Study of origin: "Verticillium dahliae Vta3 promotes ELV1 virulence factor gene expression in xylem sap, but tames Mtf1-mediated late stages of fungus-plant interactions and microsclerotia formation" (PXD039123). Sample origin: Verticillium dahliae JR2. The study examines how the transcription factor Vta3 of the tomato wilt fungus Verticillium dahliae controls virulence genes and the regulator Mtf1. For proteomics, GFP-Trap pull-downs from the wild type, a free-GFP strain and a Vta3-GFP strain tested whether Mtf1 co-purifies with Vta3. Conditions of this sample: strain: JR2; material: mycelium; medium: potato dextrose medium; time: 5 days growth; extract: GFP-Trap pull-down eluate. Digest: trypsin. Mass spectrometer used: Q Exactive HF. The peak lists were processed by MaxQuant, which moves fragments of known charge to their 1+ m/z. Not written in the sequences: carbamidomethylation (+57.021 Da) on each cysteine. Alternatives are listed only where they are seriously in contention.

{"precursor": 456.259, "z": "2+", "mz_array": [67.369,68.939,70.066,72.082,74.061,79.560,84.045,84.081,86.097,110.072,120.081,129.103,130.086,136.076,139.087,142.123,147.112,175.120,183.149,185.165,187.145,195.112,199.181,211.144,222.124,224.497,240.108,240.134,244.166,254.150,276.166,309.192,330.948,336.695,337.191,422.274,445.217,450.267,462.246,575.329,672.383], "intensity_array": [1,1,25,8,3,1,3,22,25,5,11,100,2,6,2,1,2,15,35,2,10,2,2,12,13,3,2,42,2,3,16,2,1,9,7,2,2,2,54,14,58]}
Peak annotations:
| m/z | ion |
|---|---|
| 175.120 | y1 +R |
| 276.166 | y2 +T |
| 462.246 | y3 +W |
| 575.329 | y4 +I |
| 672.383 | y5 +P |
| 336.695 | y5++ |
| 240.134 | b2 +(-17.03)-QK |
| 337.191 | b3 +P |
| 450.267 | b4 +I |
| 445.217 | y3-NH3 |
| 222.124 | b2-H2O |
| 84.045 | a1 |
| 309.192 | a3 |
| 422.274 | a4 |
| 183.149 | internal PI-CO |
| 211.144 | internal PI |
| 70.066 | immonium P |
| 74.061 | immonium T |
| 84.081 | immonium K-NH3 |
| 86.097 | immonium L/I |
Peptide: (-17.03)-QKPIWTR
Confidence: confident, 99%
Close rivals: -
Formula: C43H66N12O10
Monoisotopic mass: 910.5025 Da
Intensity explained: 68%
Bonds covered: 5 of 6
Precursor neutral mass: 910.503 Da